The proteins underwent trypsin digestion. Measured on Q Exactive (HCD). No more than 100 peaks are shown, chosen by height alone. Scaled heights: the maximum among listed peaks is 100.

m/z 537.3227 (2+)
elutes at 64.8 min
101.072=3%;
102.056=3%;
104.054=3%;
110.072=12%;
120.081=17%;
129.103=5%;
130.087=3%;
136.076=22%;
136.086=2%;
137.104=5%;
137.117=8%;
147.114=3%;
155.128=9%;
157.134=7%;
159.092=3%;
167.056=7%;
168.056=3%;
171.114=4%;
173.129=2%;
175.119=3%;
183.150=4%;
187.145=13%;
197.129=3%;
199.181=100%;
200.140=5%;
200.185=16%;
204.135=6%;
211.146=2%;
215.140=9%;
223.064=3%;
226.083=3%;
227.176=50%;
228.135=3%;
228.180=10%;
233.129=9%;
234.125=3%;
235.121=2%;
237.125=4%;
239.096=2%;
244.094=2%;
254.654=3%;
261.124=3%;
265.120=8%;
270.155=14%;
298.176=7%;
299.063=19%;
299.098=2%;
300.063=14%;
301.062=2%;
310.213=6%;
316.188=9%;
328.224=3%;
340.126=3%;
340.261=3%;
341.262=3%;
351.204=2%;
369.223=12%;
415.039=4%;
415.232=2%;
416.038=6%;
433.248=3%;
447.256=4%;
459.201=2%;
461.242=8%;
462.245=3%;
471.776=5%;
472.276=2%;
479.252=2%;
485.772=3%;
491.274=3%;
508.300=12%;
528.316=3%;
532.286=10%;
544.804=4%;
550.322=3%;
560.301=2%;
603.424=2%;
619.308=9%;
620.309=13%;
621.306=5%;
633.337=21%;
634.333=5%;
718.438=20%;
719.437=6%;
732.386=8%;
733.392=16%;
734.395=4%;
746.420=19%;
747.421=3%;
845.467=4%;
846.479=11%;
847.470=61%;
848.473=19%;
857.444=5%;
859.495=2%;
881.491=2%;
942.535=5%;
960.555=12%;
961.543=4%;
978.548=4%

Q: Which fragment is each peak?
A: 136.076 = imm. Y, 137.117 = y1-H2O, 155.128 = y1, 187.145 = int. LT-CO, 197.129 = int. LT-H2O, 199.181 = a2, 200.185 = a2 M+1, 215.140 = int. LT, 227.176 = b2, 228.180 = b2 M+1, 237.125 = int. TY-CO, 265.120 = int. TY, 270.155 = y2, 298.176 = int. TLT-H2O, 310.213 = b3-H2O, 316.188 = int. TLT, 328.224 = b3, 369.223 = y3, 415.232 = y7-H2O²⁺, 471.776 = y8-H2O²⁺, 472.276 = y8-H2O²⁺ M+1, 479.252 = int. TLTY, 528.316 = precursor-H2O²⁺, 532.286 = y4, 633.337 = y5, 746.420 = y6, 747.421 = y6 M+1, 847.470 = y7, 848.473 = y7 M+1, 942.535 = y8-H2O, 960.555 = y8

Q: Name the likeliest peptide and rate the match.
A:
* ILTLTYVDK[+8.0142] (99%)

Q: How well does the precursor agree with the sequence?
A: The computed m/z is 537.3203; the error is therefore +4.5 ppm.

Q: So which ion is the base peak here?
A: For m/z 199.181, the assignment is a2: the first 2 residues (IL), charge 1+, minus CO.